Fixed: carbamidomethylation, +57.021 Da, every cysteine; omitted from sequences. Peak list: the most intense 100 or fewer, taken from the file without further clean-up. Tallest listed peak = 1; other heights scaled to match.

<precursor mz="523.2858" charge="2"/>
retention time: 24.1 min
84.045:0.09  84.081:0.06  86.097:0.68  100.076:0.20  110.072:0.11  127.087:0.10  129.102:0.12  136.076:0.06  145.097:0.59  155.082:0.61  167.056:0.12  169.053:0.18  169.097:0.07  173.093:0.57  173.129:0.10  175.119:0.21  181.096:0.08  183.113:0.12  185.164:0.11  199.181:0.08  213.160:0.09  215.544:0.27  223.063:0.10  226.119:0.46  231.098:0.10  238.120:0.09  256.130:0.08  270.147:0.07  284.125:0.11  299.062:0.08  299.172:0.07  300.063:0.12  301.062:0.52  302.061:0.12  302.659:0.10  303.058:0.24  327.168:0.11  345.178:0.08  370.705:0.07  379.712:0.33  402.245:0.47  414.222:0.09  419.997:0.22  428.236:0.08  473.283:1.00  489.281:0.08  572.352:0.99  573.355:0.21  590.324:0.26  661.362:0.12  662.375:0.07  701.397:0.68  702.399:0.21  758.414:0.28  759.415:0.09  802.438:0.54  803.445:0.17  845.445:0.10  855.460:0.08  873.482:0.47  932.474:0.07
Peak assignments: imm. E-H2O at 84.045; imm. L/I at 86.097; a2 at 145.097; b2-H2O at 155.082; b2 at 173.093; y1 at 175.119; b3-H2O at 226.119; int. TE at 231.098; int. AGGL at 299.172; b4-H2O at 327.168; b4 at 345.178; y4 at 402.245; y9-H2O 2+ at 428.236; y5 at 473.283; y6 at 572.352; y6 iso1 at 573.355; y7 at 701.397; y7 iso1 at 702.399; y8 at 802.438; y8 iso1 at 803.445; y9-H2O at 855.460; y9 at 873.482
Sequence: ATATEVAGGLR
Certainty: 99%
Modifications: none
Molecular formula: C43H76N14O16
Calculated mass: 1044.5564 Da
Bond coverage: 7 of 10
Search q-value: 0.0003
Further peaks fit a co-eluting peptide: LSSPATLNSR, 2+, precursor 523.28. Ions: y4 at 489.281; y5 at 590.324; y6 at 661.362; y7 at 758.414; y8 at 845.445

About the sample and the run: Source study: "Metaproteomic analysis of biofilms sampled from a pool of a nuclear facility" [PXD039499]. Recorded for this sample: organism: biofilm bacterial community (Sphingomonas, Caulobacter, Acidovorax); material: biofilm scraped from pool wall; setting: storage pool for radioactive materials in a nuclear facility. Digested with trypsin. Data were collected on Q Exactive HF.